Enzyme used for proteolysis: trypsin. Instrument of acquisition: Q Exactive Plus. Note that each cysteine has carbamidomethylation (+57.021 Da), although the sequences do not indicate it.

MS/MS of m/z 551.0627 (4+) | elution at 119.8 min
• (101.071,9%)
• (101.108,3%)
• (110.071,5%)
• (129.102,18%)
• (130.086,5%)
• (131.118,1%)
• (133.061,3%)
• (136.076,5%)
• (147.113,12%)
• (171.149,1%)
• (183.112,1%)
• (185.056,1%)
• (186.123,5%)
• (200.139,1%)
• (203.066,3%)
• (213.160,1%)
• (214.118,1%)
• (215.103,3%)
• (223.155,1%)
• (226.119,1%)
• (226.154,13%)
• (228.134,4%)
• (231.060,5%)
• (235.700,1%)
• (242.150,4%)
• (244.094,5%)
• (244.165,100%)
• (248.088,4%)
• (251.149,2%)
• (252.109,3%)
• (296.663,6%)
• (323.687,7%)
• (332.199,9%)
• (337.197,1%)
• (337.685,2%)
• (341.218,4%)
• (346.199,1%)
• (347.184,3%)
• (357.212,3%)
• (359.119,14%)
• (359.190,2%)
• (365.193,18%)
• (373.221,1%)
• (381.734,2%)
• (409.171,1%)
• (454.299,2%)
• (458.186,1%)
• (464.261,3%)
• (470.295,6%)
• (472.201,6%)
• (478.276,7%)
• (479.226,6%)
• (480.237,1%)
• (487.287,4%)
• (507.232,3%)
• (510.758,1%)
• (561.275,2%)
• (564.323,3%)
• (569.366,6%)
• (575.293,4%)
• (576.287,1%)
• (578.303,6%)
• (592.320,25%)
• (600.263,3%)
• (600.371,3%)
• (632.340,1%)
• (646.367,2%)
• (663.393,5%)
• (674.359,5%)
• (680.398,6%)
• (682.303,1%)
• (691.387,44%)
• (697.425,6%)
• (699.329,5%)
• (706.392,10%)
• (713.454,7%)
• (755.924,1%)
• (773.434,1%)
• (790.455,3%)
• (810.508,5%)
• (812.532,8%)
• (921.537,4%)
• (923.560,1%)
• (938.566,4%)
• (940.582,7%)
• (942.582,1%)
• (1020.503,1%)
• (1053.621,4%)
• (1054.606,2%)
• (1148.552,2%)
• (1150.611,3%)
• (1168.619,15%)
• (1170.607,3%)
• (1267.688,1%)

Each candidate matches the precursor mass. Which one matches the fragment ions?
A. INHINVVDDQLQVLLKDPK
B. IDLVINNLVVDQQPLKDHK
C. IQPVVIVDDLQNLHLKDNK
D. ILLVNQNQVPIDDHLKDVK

A, peptide INHINVVDDQLQVLLKDPK.

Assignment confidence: firm, 99%
Peaks accounted for:
244.17,y2
691.39,b6
592.32,b5
129.10,y1-18
365.19,b3
359.12,int DDQ
226.15,y2-18
147.11,y1
706.39,y12^2+
101.07,Q immonium
478.28,b4
713.45,y6
940.58,y8
470.30,int LLKD
296.66,b5^2+
472.20,int DDQL
110.07,H immonium
231.06,int DD
244.09,int DQ
663.39,a6
130.09,y1-17
674.36,b6-17
186.12,int NV-28
575.29,b5-17
487.29,y4
341.22,int LQV
242.15,int QL
228.13,b2
600.37,y5
252.11,int NH
215.10,int VD
357.21,int LKD
790.46,b7
564.32,a5
101.11,K immonium
464.26,int HINV
347.18,b3-18
203.07,int DD-28
454.30,int LQVL
251.15,int HI
359.19,y3
337.69,b6-17^2+
213.16,int VL
200.14,a2
773.43,b7-17
346.20,b6^2+
755.92,y13^2+
923.56,y8-17
458.19,int VDDQ
510.76,b9^2+
223.16,int HI-28
1020.50,b9
337.20,a3
214.12,int NV